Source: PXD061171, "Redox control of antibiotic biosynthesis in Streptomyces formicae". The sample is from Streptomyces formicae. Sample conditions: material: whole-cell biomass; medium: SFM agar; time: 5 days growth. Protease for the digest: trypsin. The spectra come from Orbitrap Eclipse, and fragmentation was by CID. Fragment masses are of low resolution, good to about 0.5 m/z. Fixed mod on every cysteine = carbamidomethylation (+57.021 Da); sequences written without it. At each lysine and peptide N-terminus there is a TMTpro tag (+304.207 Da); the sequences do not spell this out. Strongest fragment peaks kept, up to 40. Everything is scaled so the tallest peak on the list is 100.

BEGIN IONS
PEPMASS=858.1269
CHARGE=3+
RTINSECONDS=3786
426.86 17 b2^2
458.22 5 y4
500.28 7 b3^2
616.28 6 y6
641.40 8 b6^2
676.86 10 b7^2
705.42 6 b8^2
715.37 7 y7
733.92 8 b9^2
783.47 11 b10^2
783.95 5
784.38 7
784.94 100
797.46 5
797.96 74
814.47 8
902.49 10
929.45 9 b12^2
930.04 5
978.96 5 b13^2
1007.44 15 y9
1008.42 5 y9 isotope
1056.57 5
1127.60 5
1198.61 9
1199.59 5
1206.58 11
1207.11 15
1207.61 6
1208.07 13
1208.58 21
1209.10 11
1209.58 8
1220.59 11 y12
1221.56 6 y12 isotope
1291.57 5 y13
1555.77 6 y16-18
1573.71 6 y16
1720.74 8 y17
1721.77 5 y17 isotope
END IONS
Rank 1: KDFPANAGGVYEVGTPGER
How sure: almost certain, 99%
Formula: C102[13C]14H180N26[15N]4O35; Calculated mass: 2571.3578 Da; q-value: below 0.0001; From protein: Probable cytochrome c oxidase subunit 2 (KY5_2141c, A0A291Q615); Residues: 166-184; Taxon: Streptomyces formicae; Residues the ladder does not order: K1-D2, P4-N6, Y11-E12, G14-T15, P16-R19